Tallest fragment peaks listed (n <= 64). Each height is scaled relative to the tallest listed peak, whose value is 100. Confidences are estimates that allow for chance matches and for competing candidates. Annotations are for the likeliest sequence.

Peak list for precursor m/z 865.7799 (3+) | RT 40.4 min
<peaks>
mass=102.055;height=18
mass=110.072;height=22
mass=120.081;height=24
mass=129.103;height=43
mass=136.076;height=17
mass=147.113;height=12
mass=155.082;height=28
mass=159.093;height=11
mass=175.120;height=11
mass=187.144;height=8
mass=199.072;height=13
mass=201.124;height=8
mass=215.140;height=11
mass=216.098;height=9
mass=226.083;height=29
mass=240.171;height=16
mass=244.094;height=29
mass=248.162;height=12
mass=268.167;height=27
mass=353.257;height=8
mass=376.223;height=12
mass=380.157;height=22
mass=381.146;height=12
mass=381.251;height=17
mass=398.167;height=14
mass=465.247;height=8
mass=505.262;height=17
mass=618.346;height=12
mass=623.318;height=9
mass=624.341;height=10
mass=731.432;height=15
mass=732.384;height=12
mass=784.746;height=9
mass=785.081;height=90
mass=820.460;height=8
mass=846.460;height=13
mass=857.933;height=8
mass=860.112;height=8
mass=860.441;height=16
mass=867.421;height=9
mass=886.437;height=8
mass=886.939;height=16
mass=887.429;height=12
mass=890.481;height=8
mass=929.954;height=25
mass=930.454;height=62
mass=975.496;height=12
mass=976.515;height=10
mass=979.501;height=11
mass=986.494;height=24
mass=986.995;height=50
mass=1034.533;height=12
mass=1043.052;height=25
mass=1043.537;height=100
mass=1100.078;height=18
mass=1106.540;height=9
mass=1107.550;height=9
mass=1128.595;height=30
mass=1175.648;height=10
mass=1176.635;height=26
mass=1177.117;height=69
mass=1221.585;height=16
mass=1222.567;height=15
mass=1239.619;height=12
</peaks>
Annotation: [(102.055, "a1"), (110.072, "immonium H"), (129.103, "y1-H2O"), (147.113, "y1"), (216.098, "a2"), (226.083, "b2-H2O"), (244.094, "b2"), (248.162, "y2"), (268.167, "internal PGI"), (376.223, "y3"), (380.157, "b4-H2O"), (381.146, "b4-NH3"), (381.251, "internal PGIL"), (398.167, "b4"), (505.262, "y4"), (618.346, "y5"), (624.341, "b6"), (731.432, "y6"), (784.746, "y21³⁺"), (846.460, "y7"), (857.933, "y14²⁺"), (860.112, "parent-NH3³⁺"), (860.441, "parent-NH3³⁺ isotope"), (886.437, "y15²⁺"), (886.939, "y15²⁺ isotope"), (929.954, "y16²⁺"), (975.496, "y8"), (986.494, "y17²⁺"), (986.995, "y17²⁺ isotope"), (1034.533, "y18-NH3²⁺"), (1106.540, "y9"), (1107.550, "y9 isotope"), (1221.585, "y10")]
Call: ENPGILISGHDLKDMEDLLEQTK
Confidence: near certain, 99%
Modified residues: none | Theoretical neutral mass: 2594.2898 Da | Precursor mass error: +10.8 ppm | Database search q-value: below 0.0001 | Protein match: Hydroxylamine reductase (hcp, Q6LZA9) | Species: Methanococcus maripaludis

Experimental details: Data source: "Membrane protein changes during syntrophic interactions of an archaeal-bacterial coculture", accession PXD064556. Organisms in this study: Nitratidesulfovibrio vulgaris str. Hildenborough and Methanococcus maripaludis S2. Sample details: material: whole cells; medium: CCMA medium, anaerobic, 37 °C; time: stationary phase. Proteolytic enzyme: trypsin. Tandem mass spectra were obtained on Orbitrap Exploris 480 by means of HCD fragmentation.